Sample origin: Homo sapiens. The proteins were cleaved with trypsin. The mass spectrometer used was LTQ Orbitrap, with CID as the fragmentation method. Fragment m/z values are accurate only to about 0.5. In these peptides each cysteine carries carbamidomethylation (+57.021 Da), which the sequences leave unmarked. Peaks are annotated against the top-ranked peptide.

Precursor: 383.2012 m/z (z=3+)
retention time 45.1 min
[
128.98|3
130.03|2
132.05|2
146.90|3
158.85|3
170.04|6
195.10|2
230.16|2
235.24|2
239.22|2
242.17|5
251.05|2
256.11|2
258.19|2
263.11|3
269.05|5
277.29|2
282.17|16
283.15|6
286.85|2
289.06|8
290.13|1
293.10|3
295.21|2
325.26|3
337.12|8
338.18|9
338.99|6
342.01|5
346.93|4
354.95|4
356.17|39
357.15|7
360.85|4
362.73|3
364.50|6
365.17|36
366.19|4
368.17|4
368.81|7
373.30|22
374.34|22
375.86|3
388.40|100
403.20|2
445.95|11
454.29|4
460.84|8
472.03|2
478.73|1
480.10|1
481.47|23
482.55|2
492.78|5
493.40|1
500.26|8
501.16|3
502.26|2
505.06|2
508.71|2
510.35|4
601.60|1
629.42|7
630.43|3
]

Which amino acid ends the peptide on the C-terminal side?
K, lysine.

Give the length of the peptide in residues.
The peptide has 9 residues.

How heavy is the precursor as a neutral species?
1146.582 Da, where the mass equals 3 times (m/z − 1.00728).

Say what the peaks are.
  356.17 y3-NH3 or b3-NH3
  373.30 y3 or b3
  388.40 y6++ or b6++
  445.95 y7++
  481.47 y8++

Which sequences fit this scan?
WADVRFPEK (95%)